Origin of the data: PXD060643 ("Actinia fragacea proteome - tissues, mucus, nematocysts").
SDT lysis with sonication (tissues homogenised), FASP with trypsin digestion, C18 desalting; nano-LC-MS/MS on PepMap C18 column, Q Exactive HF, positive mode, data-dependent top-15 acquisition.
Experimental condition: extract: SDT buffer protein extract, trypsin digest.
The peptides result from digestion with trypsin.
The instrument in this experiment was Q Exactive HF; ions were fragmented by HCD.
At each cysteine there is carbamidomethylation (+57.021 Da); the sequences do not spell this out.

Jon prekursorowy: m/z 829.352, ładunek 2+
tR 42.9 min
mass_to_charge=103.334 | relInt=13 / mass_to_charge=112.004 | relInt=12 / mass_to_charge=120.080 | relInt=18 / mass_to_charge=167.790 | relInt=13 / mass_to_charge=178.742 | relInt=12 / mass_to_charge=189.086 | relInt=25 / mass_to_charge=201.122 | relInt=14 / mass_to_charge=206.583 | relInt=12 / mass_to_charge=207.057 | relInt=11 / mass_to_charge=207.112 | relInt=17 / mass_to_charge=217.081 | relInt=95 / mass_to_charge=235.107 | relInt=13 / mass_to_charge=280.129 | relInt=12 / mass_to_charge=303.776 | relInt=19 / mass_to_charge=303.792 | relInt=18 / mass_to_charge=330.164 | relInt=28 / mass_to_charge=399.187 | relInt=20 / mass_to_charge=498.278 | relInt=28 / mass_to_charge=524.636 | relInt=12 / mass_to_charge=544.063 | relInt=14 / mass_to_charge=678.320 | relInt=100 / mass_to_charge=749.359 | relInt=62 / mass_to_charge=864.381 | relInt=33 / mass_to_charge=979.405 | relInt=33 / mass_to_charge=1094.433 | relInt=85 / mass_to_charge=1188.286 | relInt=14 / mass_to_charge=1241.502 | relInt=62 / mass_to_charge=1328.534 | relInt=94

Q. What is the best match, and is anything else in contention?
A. SEISFDDDAPMSSTR (confidence 99%)

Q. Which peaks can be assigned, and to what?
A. immonium F (120.080) | a(2) (189.086) | IS internal (201.122) | SF-CO internal (207.112) | b(2) (217.081) | SF internal (235.107) | b(3) (330.164) | b(4)-H2O (399.187) | y(6) (678.320) | y(7) (749.359) | y(8) (864.381) | y(9) (979.405) | y(10) (1094.433) | y(11) (1241.502) | y(12) (1328.534)

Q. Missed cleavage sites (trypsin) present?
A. No site was missed.

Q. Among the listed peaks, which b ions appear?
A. b2 and b3.